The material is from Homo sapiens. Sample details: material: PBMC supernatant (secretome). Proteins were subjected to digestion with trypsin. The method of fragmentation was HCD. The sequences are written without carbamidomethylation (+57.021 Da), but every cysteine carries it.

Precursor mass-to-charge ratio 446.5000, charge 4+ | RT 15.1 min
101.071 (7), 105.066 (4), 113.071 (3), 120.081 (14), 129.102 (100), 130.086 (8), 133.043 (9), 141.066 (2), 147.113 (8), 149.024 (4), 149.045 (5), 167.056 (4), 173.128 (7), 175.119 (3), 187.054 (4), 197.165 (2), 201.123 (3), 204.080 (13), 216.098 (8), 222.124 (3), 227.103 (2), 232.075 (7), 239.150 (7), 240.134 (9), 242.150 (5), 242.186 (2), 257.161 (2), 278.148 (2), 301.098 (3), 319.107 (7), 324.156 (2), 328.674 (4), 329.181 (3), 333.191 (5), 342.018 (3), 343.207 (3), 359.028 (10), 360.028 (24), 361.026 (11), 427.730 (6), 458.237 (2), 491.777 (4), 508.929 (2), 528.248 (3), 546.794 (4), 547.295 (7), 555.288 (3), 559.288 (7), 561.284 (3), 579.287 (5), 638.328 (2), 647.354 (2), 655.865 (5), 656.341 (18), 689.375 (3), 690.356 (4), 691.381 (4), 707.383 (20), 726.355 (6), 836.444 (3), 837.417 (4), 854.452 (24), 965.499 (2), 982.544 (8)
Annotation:
mz,ion
101.071,immonium Q
120.081,immonium F
129.102,y1-H2O
130.086,y1-NH3
133.043,immonium C(cam)
147.113,y1
242.186,b2
301.098,int CAS-H2O
319.107,int CAS
328.674,b6-NH3^2
329.181,int SLQ
333.191,int KFG
427.730,y7^2
491.777,y8^2
547.295,y9-NH3^2
647.354,y11-NH3^2
655.865,y11^2
656.341,b6-NH3
689.375,y6-H2O
690.356,y6-NH3
691.381,y12^2
707.383,y6
836.444,y7-H2O
837.417,y7-NH3
854.452,y7
982.544,y8
Shortlist:
1. LKCASLQKFGERAFK (high)
Modified residues: only the fixed ones; Molecular formula: C80H131N23O21S; Calculated mass: 1781.9611 Da; Matched intensity: 59%; Taxon: Homo sapiens; Precursor neutral mass: 1781.971 Da